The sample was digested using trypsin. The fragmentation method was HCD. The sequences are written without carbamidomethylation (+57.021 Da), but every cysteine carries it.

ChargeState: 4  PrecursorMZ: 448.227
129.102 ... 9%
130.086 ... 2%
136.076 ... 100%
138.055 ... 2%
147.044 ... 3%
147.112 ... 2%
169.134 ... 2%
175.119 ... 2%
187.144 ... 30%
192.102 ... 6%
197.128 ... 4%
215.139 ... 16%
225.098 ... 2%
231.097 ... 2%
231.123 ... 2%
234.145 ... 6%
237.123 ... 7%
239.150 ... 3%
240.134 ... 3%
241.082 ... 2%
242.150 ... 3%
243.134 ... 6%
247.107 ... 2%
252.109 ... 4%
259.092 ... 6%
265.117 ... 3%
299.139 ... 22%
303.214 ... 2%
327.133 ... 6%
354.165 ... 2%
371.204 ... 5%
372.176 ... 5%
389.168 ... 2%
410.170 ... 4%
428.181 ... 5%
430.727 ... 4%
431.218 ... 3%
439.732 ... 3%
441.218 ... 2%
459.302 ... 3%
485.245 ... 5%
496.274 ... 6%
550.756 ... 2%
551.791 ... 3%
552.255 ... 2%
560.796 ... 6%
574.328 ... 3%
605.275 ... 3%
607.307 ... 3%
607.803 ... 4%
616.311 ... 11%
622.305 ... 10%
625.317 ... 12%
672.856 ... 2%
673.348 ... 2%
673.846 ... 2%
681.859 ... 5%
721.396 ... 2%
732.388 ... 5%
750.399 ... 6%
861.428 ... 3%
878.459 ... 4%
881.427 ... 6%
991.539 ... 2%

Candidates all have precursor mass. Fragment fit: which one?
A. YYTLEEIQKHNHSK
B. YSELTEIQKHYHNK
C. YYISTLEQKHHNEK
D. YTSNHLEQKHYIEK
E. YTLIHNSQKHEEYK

A, YYTLEEIQKHNHSK. A count of matched b and y ions gives 16 for A, 1 for B, 3 for C, 2 for D and 2 for E.

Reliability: confident, 99%
Peak annotations: 129.102 -> y1-H2O; 130.086 -> y1-NH3; 136.076 -> Y immonium; 147.112 -> y1; 187.144 -> int TL-CO; 197.128 -> int TL-H2O; 215.139 -> int TL; 225.098 -> int HS; 231.097 -> int EE-CO; 234.145 -> y2; 237.123 -> int YT-CO; 241.082 -> int EE-H2O; 242.150 -> int IQ; 243.134 -> int LE; 247.107 -> int YT-H2O; 252.109 -> int HN; 259.092 -> int EE; 265.117 -> int YT; 299.139 -> a2; 327.133 -> b2; 354.165 -> int LEE-H2O; 371.204 -> y3; 372.176 -> int LEE; 389.168 -> int HNH; 410.170 -> b3-H2O; 428.181 -> b3; 430.727 -> y7-H2O^2; 431.218 -> y7-NH3^2; 439.732 -> y7^2; 485.245 -> y4; 496.274 -> y8^2; 551.791 -> y9-H2O^2; 560.796 -> y9^2; 605.275 -> y5-NH3; 616.311 -> y10-H2O^2; 622.305 -> y5; 625.317 -> y10^2; 672.856 -> y11-H2O^2; 673.348 -> y11-NH3^2; 673.846 -> y11-NH3^2 isotope; 681.859 -> y11^2; 732.388 -> y12^2; 750.399 -> y6; 861.428 -> y7-NH3; 878.459 -> y7; 991.539 -> y8